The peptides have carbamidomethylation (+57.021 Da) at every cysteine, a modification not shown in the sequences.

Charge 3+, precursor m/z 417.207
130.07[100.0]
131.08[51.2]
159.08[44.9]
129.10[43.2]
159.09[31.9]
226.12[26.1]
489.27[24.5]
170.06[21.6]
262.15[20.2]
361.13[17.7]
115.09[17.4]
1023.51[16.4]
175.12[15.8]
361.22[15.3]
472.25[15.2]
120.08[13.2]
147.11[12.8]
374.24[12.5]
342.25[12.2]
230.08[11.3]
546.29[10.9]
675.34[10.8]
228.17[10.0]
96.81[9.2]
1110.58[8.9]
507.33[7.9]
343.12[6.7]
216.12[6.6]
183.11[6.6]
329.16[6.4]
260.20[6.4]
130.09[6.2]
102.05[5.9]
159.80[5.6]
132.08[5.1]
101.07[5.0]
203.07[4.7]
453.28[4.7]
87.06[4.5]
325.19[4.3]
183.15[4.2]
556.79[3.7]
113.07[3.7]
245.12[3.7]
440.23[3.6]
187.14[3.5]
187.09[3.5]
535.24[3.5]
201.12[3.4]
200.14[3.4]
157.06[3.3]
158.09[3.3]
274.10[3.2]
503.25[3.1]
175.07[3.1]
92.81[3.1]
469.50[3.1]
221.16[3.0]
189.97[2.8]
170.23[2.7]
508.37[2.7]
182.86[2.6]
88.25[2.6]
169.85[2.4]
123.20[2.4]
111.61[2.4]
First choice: SASDLTWDNLK 0.99
Elemental formula: C54H84N14O20
Monoisotopic mass: 1248.5986 Da
Intensity explained: 37%
Backbone bonds with an ion: 7 of 10
Protein: Serotransferrin (TF, P02787)
Location: 454-464
Species: Homo sapiens
Assignments:
y1 147.11
y2 260.20
y3 374.24
y4 489.27
y5 675.34
b2 159.08
b4 361.13
y1-H2O 129.10
y1-NH3 130.09
b4-H2O 343.12
a2 131.08
int(ASD) 274.10
immonium N 87.06
immonium W 159.09

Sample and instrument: In terms of species, the sample is from Homo sapiens. Sample details: material: cerebrospinal fluid. The protease here was trypsin. Data were collected on Q Exactive. These are deconvoluted peaks, so an ion of higher charge, the precursor included, can appear at its 1+ m/z.